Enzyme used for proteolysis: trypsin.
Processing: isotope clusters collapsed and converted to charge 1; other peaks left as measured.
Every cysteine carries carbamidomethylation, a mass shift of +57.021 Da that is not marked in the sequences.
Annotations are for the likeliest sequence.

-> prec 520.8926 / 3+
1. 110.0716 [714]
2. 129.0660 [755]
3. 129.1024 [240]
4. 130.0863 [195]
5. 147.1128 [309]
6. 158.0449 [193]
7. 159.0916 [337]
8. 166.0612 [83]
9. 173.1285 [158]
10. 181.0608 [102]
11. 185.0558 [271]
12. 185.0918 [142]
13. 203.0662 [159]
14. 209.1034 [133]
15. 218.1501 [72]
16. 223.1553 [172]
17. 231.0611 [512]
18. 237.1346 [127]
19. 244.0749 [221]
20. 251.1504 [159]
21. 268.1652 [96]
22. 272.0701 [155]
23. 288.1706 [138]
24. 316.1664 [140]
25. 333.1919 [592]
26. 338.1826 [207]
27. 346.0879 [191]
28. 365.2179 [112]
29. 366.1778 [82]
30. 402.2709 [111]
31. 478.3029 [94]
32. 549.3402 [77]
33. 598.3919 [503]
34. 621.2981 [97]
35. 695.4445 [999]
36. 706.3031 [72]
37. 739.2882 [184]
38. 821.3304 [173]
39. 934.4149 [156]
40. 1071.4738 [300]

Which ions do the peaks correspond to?
110.07 immonium H, 333.19 y_2, 159.09 immonium W, 147.11 y_1, 1071.47 y_8, 129.10 y_1-H2O, 338.18 internal-TVH, 130.09 y_1-NH3, 821.33 y_6, 934.41 y_7, 272.07 b_2-H2O, 316.17 y_2-NH3, 366.18 internal-HID, 706.30 y_5

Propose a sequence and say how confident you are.
ECTVHIDEEDWK, high, 99%

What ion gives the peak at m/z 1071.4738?
m/z 1071.4738 = y_8; the last 8 residues (HIDEEDWK), charge 1+.

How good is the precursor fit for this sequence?
Taking 520.8927 as the calculated m/z, the error equals -0.2 ppm.

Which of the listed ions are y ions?
y1, y2, y5, y6, y7 and y8.

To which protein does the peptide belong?
SFRICE_007005 (SFRICE_007005, A0A2H1WK67, Spodoptera frugiperda), residues 58 to 69; it is shared, with other genes numbering 2.